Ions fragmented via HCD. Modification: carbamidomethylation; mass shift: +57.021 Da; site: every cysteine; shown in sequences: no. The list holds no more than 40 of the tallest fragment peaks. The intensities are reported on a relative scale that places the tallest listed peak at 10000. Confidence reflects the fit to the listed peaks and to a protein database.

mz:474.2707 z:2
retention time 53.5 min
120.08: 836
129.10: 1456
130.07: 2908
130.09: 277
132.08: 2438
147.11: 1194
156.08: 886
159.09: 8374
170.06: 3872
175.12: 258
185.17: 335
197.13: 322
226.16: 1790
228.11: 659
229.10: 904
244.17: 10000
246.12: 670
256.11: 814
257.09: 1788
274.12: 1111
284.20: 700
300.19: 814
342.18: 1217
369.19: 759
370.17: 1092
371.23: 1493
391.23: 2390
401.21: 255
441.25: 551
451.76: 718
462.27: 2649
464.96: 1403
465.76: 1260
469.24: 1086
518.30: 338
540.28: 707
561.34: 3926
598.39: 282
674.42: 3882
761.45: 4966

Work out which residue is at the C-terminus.
K, that is, lysine.

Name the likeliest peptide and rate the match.
WSLVAFPK 99%

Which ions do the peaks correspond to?
| m/z | ion |
|---|---|
| 244.17 | y2 |
| 159.09 | imm(W) |
| 761.45 | y7 |
| 561.34 | y5 |
| 674.42 | y6 |
| 462.27 | y4 |
| 391.23 | y3 |
| 226.16 | y2-H2O |
| 371.23 | int. SLVA |
| 129.10 | y1-H2O |
| 465.76 | p-NH3²⁺ |
| 147.11 | y1 |
| 274.12 | b2 |
| 120.08 | imm(F) |
| 256.11 | b2-H2O |
| 300.19 | int. SLV |
| 369.19 | b3-H2O |
| 284.20 | int. LVA |
| 246.12 | a2 |
| 130.09 | y1-NH3 |

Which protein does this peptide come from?
Cullin-5 (CUL5, Q93034), residues 635 to 642.